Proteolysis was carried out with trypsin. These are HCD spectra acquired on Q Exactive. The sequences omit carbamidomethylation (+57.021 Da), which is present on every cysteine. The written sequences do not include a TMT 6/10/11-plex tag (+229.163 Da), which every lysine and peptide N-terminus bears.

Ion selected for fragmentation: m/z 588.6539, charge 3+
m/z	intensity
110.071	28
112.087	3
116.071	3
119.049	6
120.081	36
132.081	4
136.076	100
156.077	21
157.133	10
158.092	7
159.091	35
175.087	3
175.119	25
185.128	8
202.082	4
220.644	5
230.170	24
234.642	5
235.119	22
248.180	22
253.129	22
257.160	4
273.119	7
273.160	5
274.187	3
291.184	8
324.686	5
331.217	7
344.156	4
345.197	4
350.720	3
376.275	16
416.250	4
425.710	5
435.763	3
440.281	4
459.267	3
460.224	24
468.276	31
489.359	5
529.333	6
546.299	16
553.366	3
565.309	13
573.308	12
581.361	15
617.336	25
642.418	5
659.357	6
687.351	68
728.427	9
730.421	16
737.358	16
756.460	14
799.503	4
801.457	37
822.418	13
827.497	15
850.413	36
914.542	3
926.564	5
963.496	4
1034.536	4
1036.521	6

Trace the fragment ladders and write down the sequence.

At charge 3+, a precursor m/z of 588.6539 gives a neutral mass of 1762.940 Da.

y series, read from the C-terminus, beginning at water plus a proton (19.018):
y1 175.119: +156.101 = R
y2 274.187: +99.068 = V
y4 459.267: +185.080 = perhaps A + N, or G + Q (order unknown)
y5 546.299: +87.032 = S
y6 617.336: +71.037 = A
y7 730.421: +113.085 = L/I
y8 801.457: +71.036 = A
y9 914.542: +113.085 = L/I
Last y ion to MH+: 849.41 = a gap that this step does not resolve

b series, N-terminal residue first, counted from a proton (1.007):
b1 345.197: +344.190 = D with the terminal +229.16
b2 460.224: +115.027 = D
b3 573.308: +113.084 = L/I
b4 687.351: +114.043 = N
b5 850.413: +163.062 = Y
b6 963.496: +113.083 = L/I
b7 1034.536: +71.040 = A

Putting the steps together: DDLNYLALAS[gap 185.080]VR. This is not a full sequence. Mass does not tell L from I, so L stands for either.

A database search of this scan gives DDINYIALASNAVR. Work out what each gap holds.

NA weighs 185.080, for the gap of 185.080.
The whole peptide comes to 1762.942 Da, against 1762.940 measured.

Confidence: 0.99
Peak labels: 112.087 -> immonium R-NH3 | 136.076 -> immonium Y | 157.133 -> internal-IA-CO | 158.092 -> y1-NH3 | 175.119 -> y1 | 185.128 -> internal-IA | 202.082 -> internal-SN | 230.170 -> whole tag | 257.160 -> y2-NH3 | 273.119 -> internal-ASN | 274.187 -> y2 | 344.156 -> internal-ASNA | 345.197 -> b1 | 459.267 -> y4 | 460.224 -> b2 | 546.299 -> y5 | 573.308 -> b3 | 617.336 -> y6 | 659.357 -> a4 | 687.351 -> b4 | 730.421 -> y7 | 801.457 -> y8 | 822.418 -> a5 | 850.413 -> b5 | 914.542 -> y9 | 963.496 -> b6 | 1034.536 -> b7